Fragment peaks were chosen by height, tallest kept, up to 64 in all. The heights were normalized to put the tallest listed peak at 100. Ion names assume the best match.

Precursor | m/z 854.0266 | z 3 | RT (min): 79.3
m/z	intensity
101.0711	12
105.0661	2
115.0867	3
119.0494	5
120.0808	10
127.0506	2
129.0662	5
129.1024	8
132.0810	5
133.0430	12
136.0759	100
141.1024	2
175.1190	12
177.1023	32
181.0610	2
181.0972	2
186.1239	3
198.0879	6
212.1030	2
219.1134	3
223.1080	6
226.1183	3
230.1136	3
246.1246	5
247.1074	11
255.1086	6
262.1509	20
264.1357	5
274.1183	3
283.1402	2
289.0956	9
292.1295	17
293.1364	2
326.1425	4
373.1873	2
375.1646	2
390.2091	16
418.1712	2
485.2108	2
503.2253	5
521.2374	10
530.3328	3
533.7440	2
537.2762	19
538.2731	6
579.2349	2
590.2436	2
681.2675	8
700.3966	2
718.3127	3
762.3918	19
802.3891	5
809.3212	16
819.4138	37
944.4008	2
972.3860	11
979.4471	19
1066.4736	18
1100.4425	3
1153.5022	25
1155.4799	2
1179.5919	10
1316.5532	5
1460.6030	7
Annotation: 101.0711 (Q immonium) | 120.0808 (F immonium) | 133.0430 (C(cam) immonium) | 136.0759 (Y immonium) | 175.1190 (y1) | 177.1023 (a1) | 212.1030 (int(TQ-H2O)) | 226.1183 (int(PQ)) | 230.1136 (int(TQ)) | 262.1509 (y2) | 264.1357 (a2) | 274.1183 (b2-H2O) | 283.1402 (int(GPQ)) | 289.0956 (int(QC[Carbamidomethyl])) | 292.1295 (b2) | 373.1873 (y3-NH3) | 375.1646 (b3-H2O) | 390.2091 (y3) | 503.2253 (b4-H2O) | 521.2374 (b4) | 533.7440 (y9++) | 537.2762 (y4) | 681.2675 (b5) | 762.3918 (y6) | 802.3891 (y7-NH3) | 809.3212 (b6) | 819.4138 (y7) | 972.3860 (b7) | 979.4471 (y8) | 1066.4736 (y9) | 1100.4425 (b8) | 1153.5022 (y10) | 1316.5532 (y11) | 1460.6030 (y13)
Assignment: [Carbamidomethyl]-FSTQC[Carbamidomethyl]QYQGSYSSC[Carbamidomethyl]GPQFQSR [0.70]; something else [0.30]
Observed mass: 2559.058 Da

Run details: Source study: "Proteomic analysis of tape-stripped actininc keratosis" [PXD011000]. Organism(s): Homo sapiens. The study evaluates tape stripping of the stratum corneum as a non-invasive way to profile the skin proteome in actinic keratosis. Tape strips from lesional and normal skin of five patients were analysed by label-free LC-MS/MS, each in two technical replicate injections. Recorded for this sample: material: skin stratum corneum (tape strip); clinical group: normal skin. The digestion used trypsin. Instrument = Q Exactive; fragmentation = HCD.